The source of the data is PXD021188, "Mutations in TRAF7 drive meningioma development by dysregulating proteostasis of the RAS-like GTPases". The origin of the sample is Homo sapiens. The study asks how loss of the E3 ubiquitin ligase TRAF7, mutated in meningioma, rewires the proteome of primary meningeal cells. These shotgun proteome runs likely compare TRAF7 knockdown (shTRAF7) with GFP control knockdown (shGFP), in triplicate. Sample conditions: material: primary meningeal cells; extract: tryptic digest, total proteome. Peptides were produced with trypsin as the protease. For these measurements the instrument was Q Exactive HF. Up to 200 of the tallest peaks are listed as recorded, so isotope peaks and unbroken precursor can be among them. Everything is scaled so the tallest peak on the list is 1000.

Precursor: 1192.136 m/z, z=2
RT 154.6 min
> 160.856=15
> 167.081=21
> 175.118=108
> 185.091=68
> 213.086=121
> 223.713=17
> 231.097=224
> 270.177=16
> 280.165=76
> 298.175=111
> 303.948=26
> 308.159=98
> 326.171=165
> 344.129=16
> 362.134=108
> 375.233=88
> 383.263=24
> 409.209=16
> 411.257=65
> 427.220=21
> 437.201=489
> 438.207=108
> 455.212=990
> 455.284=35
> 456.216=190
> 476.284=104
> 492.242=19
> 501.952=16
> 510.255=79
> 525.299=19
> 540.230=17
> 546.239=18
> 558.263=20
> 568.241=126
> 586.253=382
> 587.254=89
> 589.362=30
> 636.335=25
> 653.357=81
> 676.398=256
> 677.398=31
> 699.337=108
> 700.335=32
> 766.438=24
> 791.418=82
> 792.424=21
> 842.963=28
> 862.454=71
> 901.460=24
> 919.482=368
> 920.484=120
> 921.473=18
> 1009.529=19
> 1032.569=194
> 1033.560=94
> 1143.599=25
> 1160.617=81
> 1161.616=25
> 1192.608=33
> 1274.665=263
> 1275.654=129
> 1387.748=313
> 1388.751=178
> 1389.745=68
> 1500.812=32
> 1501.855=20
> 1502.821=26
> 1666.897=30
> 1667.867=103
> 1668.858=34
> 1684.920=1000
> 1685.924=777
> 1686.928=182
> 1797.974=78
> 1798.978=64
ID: (pyro)-QLTEMLPSILNQLGADSLTSLR
P(correct): 99%
Modified residues: cyclisation to pyroglutamate on the N-terminus | Formula: C103H175N27O35S | Bond coverage: 17 of 21 | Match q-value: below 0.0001 | Measured neutral mass: 2382.257 Da
Peak identities: 167.081 = int(PS-H2O), 175.118 = y1, 185.091 = int(PS), 213.086 = int(TE-H2O), 231.097 = int(TE), 298.175 = a3, 308.159 = b3-H2O, 326.171 = b3, 344.129 = int(TEM-H2O), 362.134 = int(TEM), 375.233 = y3, 411.257 = int(LPSI), 427.220 = a4, 437.201 = b4-H2O, 438.207 = b4-H2O 13C, 455.212 = b4, 456.216 = b4 13C, 476.284 = y4, 525.299 = int(PSILN), 568.241 = b5-H2O, 586.253 = b5, 587.254 = b5 13C, 589.362 = y5, 653.357 = int(PSILNQ), 676.398 = y6, 677.398 = y6 13C, 699.337 = b6, 700.335 = b6 13C, 791.418 = y7, 792.424 = y7 13C, 842.963 = y16++, 862.454 = y8, 901.460 = y9-H2O, 919.482 = y9, 920.484 = y9 13C, 1032.569 = y10, 1143.599 = y11-NH3, 1160.617 = y11, 1161.616 = y11 13C, 1274.665 = y12, 1387.748 = y13, 1388.751 = y13 13C, 1389.745 = y13 13C2, 1500.812 = y14, 1666.897 = y16-H2O, 1667.867 = y16-NH3, 1668.858 = y16-NH3 13C, 1684.920 = y16, 1685.924 = y16 13C, 1686.928 = y16 13C2, 1797.974 = y17, 1798.978 = y17 13C